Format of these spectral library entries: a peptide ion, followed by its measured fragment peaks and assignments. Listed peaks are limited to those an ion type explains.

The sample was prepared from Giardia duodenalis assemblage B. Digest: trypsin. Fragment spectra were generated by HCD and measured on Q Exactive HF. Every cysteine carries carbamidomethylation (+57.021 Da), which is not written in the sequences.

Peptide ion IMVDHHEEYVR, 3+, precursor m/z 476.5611
mz[102.055] = 12 <E immonium>
mz[104.054] = 12 <M immonium>
mz[110.072] = 77 <H immonium>
mz[136.076] = 100 <Y immonium>
mz[158.092] = 39 <y1-NH3>
mz[175.119] = 92 <y1>
mz[217.137] = 53 <a2>
mz[245.130] = 11 <b2>
mz[253.094] = 13 <int. DH>
mz[416.705] = 22 <y6 2+>
mz[437.253] = 11 <y3>
mz[459.235] = 32 <b4>
mz[485.230] = 59 <y7 2+>
mz[533.740] = 12 <y8-H2O 2+>
mz[542.743] = 14 <y8 2+>
mz[566.290] = 12 <y4>
mz[583.278] = 20 <y9-H2O 2+>
mz[592.280] = 29 <y9 2+>
mz[657.796] = 35 <y10 2+>
mz[695.333] = 35 <y5>
mz[832.392] = 42 <y6>
Confidence: high

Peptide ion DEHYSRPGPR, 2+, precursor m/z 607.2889
mz[110.072] = 23 <H immonium>
mz[112.088] = 9 <R-NH3 immonium>
mz[157.109] = 8 <y1-H2O>
mz[158.092] = 6 <y1-NH3>
mz[175.119] = 27 <y1>
mz[255.145] = 57 <y2-NH3>
mz[267.110] = 5 <int. EH>
mz[272.170] = 15 <y2>
mz[364.126] = 5 <b3-H2O>
mz[382.137] = 20 <b3>
mz[409.220] = 5 <y4-NH3>
mz[416.726] = 5 <y7 2+>
mz[426.247] = 31 <y4>
mz[476.742] = 24 <y8-NH3 2+>
mz[485.254] = 57 <y8 2+>
mz[540.771] = 8 <y9-H2O 2+>
mz[541.264] = 11 <y9-NH3 2+>
mz[549.775] = 100 <y9 2+>
mz[598.282] = 19 <precursor-H2O 2+>
mz[598.776] = 60 <precursor-NH3 2+>
mz[652.354] = 11 <y6-NH3>
mz[669.375] = 3 <y6>
mz[788.332] = 10 <b6>
mz[815.418] = 17 <y7-NH3>
Confidence: high